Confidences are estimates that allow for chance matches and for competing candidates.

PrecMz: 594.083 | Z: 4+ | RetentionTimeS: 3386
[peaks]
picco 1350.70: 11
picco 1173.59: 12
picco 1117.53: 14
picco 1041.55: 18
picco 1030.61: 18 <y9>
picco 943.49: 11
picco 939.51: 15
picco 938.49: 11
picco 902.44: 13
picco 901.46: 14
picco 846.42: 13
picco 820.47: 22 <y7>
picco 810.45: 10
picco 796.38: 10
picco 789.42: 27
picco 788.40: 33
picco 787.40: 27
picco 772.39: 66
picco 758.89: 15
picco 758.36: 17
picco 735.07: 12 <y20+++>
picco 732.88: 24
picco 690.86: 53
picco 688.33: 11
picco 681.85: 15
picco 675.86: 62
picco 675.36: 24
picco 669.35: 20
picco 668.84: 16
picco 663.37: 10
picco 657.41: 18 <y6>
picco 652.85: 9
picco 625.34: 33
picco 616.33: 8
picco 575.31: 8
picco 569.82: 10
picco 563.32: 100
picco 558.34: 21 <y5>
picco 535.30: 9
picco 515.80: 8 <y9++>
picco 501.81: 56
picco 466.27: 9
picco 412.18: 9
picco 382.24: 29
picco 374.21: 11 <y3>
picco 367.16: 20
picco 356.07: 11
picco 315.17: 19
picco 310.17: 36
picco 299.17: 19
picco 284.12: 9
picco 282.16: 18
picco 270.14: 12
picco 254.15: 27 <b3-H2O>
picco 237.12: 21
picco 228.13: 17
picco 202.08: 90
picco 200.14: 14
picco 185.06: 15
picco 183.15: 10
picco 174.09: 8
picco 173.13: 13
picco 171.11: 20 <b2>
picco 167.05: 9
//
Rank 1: AVTEMNGRIVGSKPLYVALAQR, probability 90%
Mods: none
Molecular formula: C104H177N31O30S
Bond coverage: 6 of 21
Protein match: Polyadenylate-binding protein (Pabpc4, Q6PHQ9)
Residues: 349-370
Organism: Mus musculus
Precursor neutral mass: 2372.303 Da
Another precursor seems to contribute: AVQVHQDTLRTMYFA [z=3] - y2 (237.12), b3 (299.17), b5 (535.30), y7 (901.46), y9 (1117.53)

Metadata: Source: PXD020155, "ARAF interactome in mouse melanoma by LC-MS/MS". The material is from Mus musculus. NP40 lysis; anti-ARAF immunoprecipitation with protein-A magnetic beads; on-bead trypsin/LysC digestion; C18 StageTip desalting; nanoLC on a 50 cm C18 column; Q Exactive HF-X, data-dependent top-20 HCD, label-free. The sample: strain: NRAS-mutated mouse melanoma cells; material: cultured melanoma cells; medium: HAM F-12 with 10% fetal bovine serum; extract: anti-ARAF immunoprecipitation, on-bead tryptic digest. Digest: trypsin. Instrument used: Q Exactive HF-X. Fragmentation used: HCD.